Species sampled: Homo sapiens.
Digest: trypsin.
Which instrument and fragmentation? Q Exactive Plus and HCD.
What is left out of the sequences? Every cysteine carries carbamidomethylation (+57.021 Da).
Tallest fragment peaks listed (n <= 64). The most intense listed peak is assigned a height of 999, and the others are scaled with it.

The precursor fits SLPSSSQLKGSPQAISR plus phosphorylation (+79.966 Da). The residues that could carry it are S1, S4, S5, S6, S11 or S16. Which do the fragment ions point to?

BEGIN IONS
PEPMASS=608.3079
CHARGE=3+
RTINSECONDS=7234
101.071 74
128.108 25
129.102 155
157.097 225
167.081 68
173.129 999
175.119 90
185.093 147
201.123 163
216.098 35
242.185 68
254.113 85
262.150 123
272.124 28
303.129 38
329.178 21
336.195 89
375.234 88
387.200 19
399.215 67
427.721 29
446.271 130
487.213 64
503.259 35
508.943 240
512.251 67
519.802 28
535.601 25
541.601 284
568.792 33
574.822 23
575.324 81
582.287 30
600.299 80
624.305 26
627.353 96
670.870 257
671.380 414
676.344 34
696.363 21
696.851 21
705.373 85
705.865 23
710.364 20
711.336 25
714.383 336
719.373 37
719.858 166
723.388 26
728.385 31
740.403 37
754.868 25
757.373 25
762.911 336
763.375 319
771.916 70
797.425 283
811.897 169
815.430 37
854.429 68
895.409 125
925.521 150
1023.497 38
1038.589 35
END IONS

Evidence: y9^2 at 512.251, y8 at 895.409 and y9 at 1023.497. Fits S11. Does not fit S6. Compatible with y2 at 262.150, y4 at 446.271 and y6 at 671.380: S11. Not compatible: S16. Compatible with y9^2 at 512.251, y8 at 895.409 and y9 at 1023.497: S11. Not compatible: S5. The site is S11, that is, SLPSSSQLKGS(+79.97)PQAISR.

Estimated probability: 99%
Explained peaks: 101.071 (imm(Q)) | 157.097 (PS-CO internal) | 167.081 (PS-H2O internal) | 173.129 (a2) | 175.119 (y1) | 185.093 (PS internal) | 201.123 (b2) | 216.098 (SQ internal) | 242.185 (LK internal) | 254.113 (PSS-H2O internal) | 262.150 (y2) | 272.124 (PSS internal) | 303.129 (SSQ internal) | 336.195 (y6^2) | 375.234 (y3) | 399.215 (y8-H3PO4^2) | 446.271 (y4) | 487.213 (PSSSQ internal) | 512.251 (y9^2) | 519.802 (y10-H3PO4^2) | 541.601 (y15^3) | 568.792 (y10^2) | 600.299 (PSSSQL internal) | 624.305 (y11-NH3^2) | 627.353 (y12-H3PO4^2) | 670.870 (y13-H3PO4^2) | 671.380 (y6) | 676.344 (y12^2) | 711.336 (y13-NH3^2) | 714.383 (y14-H3PO4^2) | 719.858 (y13^2) | 740.403 (y7-H3PO4) | 762.911 (y15-H3PO4^2) | 763.375 (y14^2) | 797.425 (y8-H3PO4) | 811.897 (y15^2) | 895.409 (y8) | 925.521 (y9-H3PO4) | 1023.497 (y9)